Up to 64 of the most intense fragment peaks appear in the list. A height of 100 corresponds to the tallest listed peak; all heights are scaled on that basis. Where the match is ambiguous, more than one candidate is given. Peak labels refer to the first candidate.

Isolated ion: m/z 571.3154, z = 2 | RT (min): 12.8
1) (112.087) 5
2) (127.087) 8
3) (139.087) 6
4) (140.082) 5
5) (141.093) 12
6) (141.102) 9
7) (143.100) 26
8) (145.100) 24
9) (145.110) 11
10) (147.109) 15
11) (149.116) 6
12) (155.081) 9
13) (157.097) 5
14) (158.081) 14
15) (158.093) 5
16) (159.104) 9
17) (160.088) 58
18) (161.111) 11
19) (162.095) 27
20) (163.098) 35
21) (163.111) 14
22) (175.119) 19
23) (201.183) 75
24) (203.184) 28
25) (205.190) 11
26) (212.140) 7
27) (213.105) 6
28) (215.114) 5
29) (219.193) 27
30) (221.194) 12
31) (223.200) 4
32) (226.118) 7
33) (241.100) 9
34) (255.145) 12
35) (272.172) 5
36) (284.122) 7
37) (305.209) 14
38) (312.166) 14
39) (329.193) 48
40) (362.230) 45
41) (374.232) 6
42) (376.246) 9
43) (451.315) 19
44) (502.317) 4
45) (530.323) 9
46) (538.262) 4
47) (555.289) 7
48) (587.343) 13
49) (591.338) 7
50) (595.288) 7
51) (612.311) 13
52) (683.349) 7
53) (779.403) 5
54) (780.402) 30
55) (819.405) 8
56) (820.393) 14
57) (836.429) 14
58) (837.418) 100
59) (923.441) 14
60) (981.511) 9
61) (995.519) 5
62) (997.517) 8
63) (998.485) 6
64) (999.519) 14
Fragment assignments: y1 +R 175.119; y2 +P 272.172; y3 +G 329.193; y5 +P[+15.9949]P[+15.9949] 555.289; y6 +G 612.311; y8 +AP 780.402; b1 +[+304.2054]-G 362.230; b3 +AP 530.323; b4 +G 587.343; y1-NH3 158.093; y2-NH3 255.145; y3-NH3 312.166; y5-NH3 538.262; y6-NH3 595.288; internal APG 226.118; internal GP[+15.9949]P[+15.9949] 284.122; imm. R-NH3 112.087
Best candidate: [+304.2054]-GAPGP[+15.9949]P[+15.9949]GPR
How sure: moderate, 80%
Next best: [+304.2054]-GPAGP[+15.9949]P[+15.9949]GPR, very low, 10%
Two adjacent residues could be the other way round.
Measured neutral mass: 1140.616 Da

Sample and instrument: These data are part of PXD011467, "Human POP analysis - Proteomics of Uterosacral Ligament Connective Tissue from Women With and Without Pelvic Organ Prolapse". Sampled organism(s): Homo sapiens. Tissue ground in liquid nitrogen, extracted in SDS/DTT/Tris buffer at 95 °C with sonication, tryptic digestion, iTRAQ labelling, LC-MS/MS on a Q Exactive. Conditions of this sample: material: uterosacral ligament connective tissue. The proteins underwent trypsin digestion. Data were collected on Q Exactive.